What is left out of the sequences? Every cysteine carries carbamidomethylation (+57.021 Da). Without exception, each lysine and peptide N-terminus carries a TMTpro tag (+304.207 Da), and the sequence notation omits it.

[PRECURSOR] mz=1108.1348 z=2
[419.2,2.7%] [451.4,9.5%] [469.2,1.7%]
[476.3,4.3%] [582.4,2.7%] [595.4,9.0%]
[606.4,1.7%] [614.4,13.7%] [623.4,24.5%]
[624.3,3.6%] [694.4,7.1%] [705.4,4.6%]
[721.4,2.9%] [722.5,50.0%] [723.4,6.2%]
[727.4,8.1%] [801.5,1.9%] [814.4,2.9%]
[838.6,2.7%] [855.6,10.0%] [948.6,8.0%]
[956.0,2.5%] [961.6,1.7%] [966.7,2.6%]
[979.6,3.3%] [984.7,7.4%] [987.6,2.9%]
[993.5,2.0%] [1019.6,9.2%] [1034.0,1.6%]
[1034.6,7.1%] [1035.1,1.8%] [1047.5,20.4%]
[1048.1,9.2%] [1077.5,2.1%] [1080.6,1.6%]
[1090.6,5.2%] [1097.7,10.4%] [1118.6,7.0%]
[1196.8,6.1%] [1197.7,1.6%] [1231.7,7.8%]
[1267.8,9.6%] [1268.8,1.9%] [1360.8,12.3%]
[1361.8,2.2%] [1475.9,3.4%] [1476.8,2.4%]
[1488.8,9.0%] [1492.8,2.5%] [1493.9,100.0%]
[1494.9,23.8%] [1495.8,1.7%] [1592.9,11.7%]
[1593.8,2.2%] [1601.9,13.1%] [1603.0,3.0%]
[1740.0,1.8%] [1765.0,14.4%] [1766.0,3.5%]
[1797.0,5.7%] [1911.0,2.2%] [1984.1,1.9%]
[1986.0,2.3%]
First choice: NGFVPEAVLEQLYK
Assignment confidence: 99%
Elemental formula: C91[13C]14H165N19[15N]4O28
Theoretical neutral mass: 2214.2546 Da
Cleavages seen: 12 of 13
Taxon: Streptomyces formicae
Neutral mass: 2214.255 Da
Order taken from the database: P5-E6
Interpreted peaks: b1 at 419.2, y1 at 451.4, b2 at 476.3, a3 at 595.4, b3-17 at 606.4, y2 at 614.4, b3 at 623.4, b3 M+1 at 624.3, a4 at 694.4, b4-17 at 705.4, b4 at 722.5, b4 M+1 at 723.4, y3 at 727.4, b5-18 at 801.5, y4-17 at 838.6, y4 at 855.6, b6 at 948.6, y5-18 at 966.7, y5 at 984.7, b7 at 1019.6, a8 at 1090.6, y6 at 1097.7, b8 at 1118.6, y7 at 1196.8, y7 M+1 at 1197.7, b9 at 1231.7, y8 at 1267.8, y8 M+1 at 1268.8, b10 at 1360.8, b10 M+1 at 1361.8, y10-18 at 1475.9, b11 at 1488.8, y10 at 1493.9, y10 M+1 at 1494.9, y11 at 1592.9, y11 M+1 at 1593.8, b12 at 1601.9, b12 M+1 at 1603.0, y12 at 1740.0, b13 at 1765.0, b13 M+1 at 1766.0, y13 at 1797.0

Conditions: Taxon: Streptomyces formicae. Conditions of this sample: material: whole-cell biomass; medium: SFM agar; time: 5 days growth. Digestion was done with trypsin. How were the spectra acquired? On Orbitrap Eclipse, using CID. Fragment masses are of low resolution, good to about 0.5 m/z.